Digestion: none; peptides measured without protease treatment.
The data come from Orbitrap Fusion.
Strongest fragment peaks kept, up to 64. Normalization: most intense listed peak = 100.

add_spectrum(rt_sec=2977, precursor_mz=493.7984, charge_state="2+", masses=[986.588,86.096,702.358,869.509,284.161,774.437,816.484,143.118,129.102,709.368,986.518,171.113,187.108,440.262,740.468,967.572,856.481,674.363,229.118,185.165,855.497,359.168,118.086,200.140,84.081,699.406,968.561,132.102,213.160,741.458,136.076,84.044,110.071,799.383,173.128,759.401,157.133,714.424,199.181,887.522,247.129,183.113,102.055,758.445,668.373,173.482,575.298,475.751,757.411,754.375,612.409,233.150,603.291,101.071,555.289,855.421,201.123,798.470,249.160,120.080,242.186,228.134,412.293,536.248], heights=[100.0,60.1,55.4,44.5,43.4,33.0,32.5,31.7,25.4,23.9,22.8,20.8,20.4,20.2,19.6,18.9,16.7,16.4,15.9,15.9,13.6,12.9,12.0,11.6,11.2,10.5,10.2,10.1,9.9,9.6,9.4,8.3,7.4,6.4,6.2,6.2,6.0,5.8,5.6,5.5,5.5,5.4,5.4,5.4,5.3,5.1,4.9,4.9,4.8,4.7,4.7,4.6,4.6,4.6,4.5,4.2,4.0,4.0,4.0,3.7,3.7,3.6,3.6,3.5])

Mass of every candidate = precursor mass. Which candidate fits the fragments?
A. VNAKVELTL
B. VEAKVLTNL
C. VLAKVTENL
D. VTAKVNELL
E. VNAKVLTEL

Answer: C, VLAKVTENL. Matches (b and y ions) = 4 for A, 5 for B, 8 for C, 4 for D and 3 for E.

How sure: almost certain
Marked peaks: 84.04 immonium E-H2O, 84.08 immonium K-NH3, 86.10 immonium L/I, 102.06 immonium E, 132.10 y1, 185.17 a2, 213.16 b2, 228.13 y2-H2O, 229.12 y2-NH3, 412.29 b4, 612.41 b6, 741.46 b7, 757.41 y7-NH3, 774.44 y7, 855.50 b8, 869.51 y8-H2O, 887.52 y8, 986.59 prec